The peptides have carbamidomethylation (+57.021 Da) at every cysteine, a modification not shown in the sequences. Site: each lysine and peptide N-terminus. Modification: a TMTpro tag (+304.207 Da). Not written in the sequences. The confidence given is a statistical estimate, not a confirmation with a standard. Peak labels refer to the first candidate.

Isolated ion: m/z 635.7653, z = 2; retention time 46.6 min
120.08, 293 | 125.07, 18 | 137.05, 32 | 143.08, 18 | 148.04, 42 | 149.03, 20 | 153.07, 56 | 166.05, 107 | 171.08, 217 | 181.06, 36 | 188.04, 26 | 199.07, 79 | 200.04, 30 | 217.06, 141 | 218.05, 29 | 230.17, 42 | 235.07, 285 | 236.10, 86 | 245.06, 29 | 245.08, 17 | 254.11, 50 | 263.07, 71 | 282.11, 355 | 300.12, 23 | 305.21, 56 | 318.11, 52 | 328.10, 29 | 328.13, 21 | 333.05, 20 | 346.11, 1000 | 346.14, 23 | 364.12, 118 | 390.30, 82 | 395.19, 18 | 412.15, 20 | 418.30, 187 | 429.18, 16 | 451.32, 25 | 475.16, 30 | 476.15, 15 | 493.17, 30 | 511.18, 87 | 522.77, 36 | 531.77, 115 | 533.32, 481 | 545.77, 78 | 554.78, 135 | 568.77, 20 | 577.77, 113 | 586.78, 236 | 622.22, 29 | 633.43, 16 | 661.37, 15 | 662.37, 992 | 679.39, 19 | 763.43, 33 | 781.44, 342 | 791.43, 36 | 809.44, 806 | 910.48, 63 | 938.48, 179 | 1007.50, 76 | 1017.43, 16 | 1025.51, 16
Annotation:
662.37: b3
809.44: b4
533.32: b2
781.44: a4
120.08: immonium F
235.07: y2-H3PO4
586.78: parent-H3PO4 2+
418.30: b1
938.48: b5
364.12: y3-H3PO4
166.05: y1
511.18: y4-H3PO4
390.30: a1
1007.50: b6-H3PO4
910.48: a5
305.21: intact tag
148.04: y1-H2O
791.43: b4-H2O
333.05: y2
245.08: DE internal
Proposed peptides:
  IDEFES(ph)M(ox) (very strong)
Modified residues: phosphorylation on S6 and oxidation on M7
Formula: C45[13C]7H81N8[15N]2O22PS
Calculated monoisotopic mass: 1269.5161 Da
Share of listed intensity explained: 58%
Bond coverage: 6 of 6
Order not fixed by the main ion series: none

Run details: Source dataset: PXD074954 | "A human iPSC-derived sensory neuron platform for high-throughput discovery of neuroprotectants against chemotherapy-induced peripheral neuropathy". Biological source: Homo sapiens. Protease: trypsin. The instrument in this experiment was Orbitrap Ascend; ions were fragmented by HCD.